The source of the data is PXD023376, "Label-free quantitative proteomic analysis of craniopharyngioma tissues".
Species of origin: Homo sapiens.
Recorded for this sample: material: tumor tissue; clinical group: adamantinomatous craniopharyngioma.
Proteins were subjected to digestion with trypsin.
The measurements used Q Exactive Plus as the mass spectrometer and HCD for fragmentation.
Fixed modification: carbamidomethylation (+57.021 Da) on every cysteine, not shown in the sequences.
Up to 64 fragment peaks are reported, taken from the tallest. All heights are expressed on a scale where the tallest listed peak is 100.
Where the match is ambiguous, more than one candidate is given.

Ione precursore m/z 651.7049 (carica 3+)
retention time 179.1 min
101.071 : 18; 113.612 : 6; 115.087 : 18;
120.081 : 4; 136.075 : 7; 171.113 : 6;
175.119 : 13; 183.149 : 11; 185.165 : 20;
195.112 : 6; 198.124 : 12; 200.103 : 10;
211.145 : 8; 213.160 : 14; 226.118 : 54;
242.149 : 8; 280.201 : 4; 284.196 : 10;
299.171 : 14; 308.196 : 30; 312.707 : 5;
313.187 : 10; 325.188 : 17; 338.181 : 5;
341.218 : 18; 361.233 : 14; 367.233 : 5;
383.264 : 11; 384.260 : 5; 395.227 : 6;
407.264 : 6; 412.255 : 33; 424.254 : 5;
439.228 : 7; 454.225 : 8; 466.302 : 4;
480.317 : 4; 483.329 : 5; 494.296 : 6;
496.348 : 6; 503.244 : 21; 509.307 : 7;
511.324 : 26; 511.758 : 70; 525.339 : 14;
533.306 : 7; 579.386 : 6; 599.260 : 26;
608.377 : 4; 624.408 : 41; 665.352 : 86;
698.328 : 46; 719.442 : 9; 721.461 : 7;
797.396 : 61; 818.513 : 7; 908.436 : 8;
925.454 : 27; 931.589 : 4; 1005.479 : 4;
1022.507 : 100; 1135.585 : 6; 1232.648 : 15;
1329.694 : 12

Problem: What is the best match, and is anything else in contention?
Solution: VLQAVLPPLPQVVCTYR
Probability: 99%

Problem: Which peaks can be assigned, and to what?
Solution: immonium Q 101.071, immonium Y 136.075, int. AV 171.113, y1+ 175.119, int. LP-CO 183.149, a2+ 185.165, int. PP 195.112, int. PQ-CO 198.124, int. QA 200.103, int. LP 211.145, b2+ 213.160, int. PQ 226.118, int. LQ 242.149, int. AVL 284.196, int. QAV 299.171, int. LPP 308.196, int. LQA 313.187, int. PQV 325.188, y2+ 338.181, b3+ 341.218, a4+ 384.260, b4-NH3+ 395.227, int. VLPP 407.264, b4+ 412.255, int. PQVV 424.254, y3+ 439.228, y7-H2O++ 454.225, a5+ 483.329, b5-NH3+ 494.296, y8-NH3++ 503.244, b5+ 511.324, y8++ 511.758, int. PPLPQ 533.306, y4+ 599.260, b6+ 624.408, y11++ 665.352, y5+ 698.328, b7+ 721.461, y6+ 797.396, b8+ 818.513, y7-NH3+ 908.436, y7+ 925.454, b9+ 931.589, y8-NH3+ 1005.479, y8+ 1022.507, y9+ 1135.585, y10+ 1232.648, y11+ 1329.694

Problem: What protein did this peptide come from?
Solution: Lutropin subunit beta (LHB, P01229), residues 64 to 80.

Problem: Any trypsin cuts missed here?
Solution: None.